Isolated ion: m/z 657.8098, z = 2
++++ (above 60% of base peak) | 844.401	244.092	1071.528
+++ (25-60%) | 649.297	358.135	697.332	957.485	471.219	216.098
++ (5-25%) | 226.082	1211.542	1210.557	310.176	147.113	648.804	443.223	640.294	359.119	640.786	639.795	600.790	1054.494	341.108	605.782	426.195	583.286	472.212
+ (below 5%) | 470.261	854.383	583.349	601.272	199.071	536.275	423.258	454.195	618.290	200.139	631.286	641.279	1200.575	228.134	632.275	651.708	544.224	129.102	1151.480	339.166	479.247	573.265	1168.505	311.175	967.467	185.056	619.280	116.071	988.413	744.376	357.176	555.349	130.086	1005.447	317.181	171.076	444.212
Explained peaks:
| m/z | ion |
|---|---|
| 147.11 | y1 +K |
| 310.18 | y2 +Y |
| 423.26 | y3 +L |
| 583.29 | y4 +C(+57.02) |
| 697.33 | y5 +N |
| 844.40 | y6 +F |
| 957.49 | y7 +I |
| 479.25 | y7++ |
| 1071.53 | y8 +N |
| 1200.58 | y9 +E |
| 600.79 | y9++ |
| 244.09 | b2 +NE |
| 358.14 | b3 +N |
| 471.22 | b4 +I |
| 618.29 | b5 +F |
| 1005.45 | b8 +NC(+57.02)L |
| 1168.51 | b9 +Y |
| 129.10 | y1-H2O |
| 130.09 | y1-NH3 |
| 1054.49 | y8-NH3 |
| 226.08 | b2-H2O |
| 341.11 | b3-NH3 |
| 454.20 | b4-NH3 |
| 988.41 | b8-NH3 |
| 1151.48 | b9-NH3 |
| 216.10 | a2 |
| 443.22 | a4 |
| 648.80 | precursor-H2O++ |
| 649.30 | precursor-NH3++ |
| 200.14 | int(NI-CO) |
| 228.13 | int(NI) |
| 339.17 | int(ENI-H2O) |
| 357.18 | int(ENI) |
Possible sequences:
1) NENIFNC(+57.02)LYK, 0.99
Modifications: carbamidomethylation on C7; Elemental formula: C58H87N15O18S; Precursor error: -1.8 ppm; Explained intensity: 80%; Observed mass: 1313.605 Da; Stretches of unproven order: none

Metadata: Recorded for this sample: run type: standard. Fragmented using HCD. No biological sample was used; the peptides were synthesised.